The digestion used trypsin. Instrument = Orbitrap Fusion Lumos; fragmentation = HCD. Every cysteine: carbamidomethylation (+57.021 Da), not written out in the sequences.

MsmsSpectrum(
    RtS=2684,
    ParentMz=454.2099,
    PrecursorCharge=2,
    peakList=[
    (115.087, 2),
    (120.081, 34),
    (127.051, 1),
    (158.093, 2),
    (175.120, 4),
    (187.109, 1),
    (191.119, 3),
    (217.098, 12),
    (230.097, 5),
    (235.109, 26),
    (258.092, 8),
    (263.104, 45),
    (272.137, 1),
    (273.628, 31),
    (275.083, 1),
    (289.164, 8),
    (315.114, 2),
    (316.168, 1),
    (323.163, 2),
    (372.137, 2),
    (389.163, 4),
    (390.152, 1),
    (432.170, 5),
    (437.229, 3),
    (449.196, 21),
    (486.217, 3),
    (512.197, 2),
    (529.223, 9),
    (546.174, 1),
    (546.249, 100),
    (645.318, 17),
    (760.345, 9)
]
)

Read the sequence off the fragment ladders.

The precursor's neutral mass is 906.405 Da, given m/z 454.2099 and charge 2+.

Here is the y series, read from the C-terminus and starting from water plus a proton (19.018):
y1 175.120: +156.102 = R
y(n) 289.164: +114.044 = a mass that would fit N, or G + G
y(n) 449.196: +160.032 = C(+57.02)
y(n) 546.249: +97.053 = P
y(n) 645.318: +99.069 = V
y(n) 760.345: +115.027 = D
How far from the last y ion to MH+? 147.07 = F

Combined: FDVPC<gap 114.044>R. These steps give only the mass of each gap.

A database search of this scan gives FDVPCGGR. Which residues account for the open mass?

The gap of 114.044 is GG, calculated 114.043.
Its calculated mass is 906.402 Da, and the precursor gives 906.405.

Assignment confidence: confident
Fragment matches:
  120.08 Imm-F
  158.09 y1-NH3
  175.12 y1
  230.10 int. PC-CO
  235.11 a2
  258.09 int. PC
  263.10 b2
  272.14 y3-NH3
  273.63 y5^2+
  275.08 int. CGG
  289.16 y3
  315.11 int. PCG
  323.16 y6^2+
  372.14 int. PCGG
  432.17 y4-NH3
  449.20 y4
  529.22 y5-NH3
  546.25 y5
  645.32 y6
  760.35 y7